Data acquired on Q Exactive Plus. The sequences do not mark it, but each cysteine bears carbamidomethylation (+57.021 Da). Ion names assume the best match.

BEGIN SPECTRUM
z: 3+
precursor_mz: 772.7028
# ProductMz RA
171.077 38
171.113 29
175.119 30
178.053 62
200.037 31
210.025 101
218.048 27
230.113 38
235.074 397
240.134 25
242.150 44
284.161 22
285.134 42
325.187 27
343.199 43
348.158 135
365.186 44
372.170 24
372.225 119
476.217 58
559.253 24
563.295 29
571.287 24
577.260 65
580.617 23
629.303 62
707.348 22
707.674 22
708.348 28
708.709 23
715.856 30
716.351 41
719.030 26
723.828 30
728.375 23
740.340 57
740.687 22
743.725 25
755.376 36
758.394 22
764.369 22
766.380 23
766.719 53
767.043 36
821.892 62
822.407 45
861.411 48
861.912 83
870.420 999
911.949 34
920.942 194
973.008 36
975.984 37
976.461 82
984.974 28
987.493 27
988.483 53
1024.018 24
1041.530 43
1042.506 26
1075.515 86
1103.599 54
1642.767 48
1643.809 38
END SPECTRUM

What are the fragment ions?
870.420 (y16++), 235.074 (b2+), 920.942 (y17++), 348.158 (b3+), 372.225 (y3+), 1075.515 (y10+), 861.912 (y16-NH3++), 976.461 (y18-NH3++), 577.260 (b5+), 821.892 (y15++), 629.303 (y5+), 476.217 (b4+), 988.483 (y9+), 861.411 (y16-H2O++), 1642.767 (y15+), 822.407 (b8-CH4SO+), 242.150 (internal LQ), 343.199 (internal LQT), 716.351 (y13++ isotope), 171.077 (b2-CH4SO+), 230.113 (internal QT), 911.949 (y17-H2O++), 715.856 (y13++), 984.974 (y18++), 325.187 (internal LQT-H2O), 559.253 (b5-H2O+), 764.369 (y14-H2O++), 707.348 (y13-NH3++), 284.161 (b3-CH4SO+)

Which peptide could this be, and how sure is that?
SM[Oxidation]LQTPPDQNLSGSKSPCPQK
How sure: very strong
Could also be: none found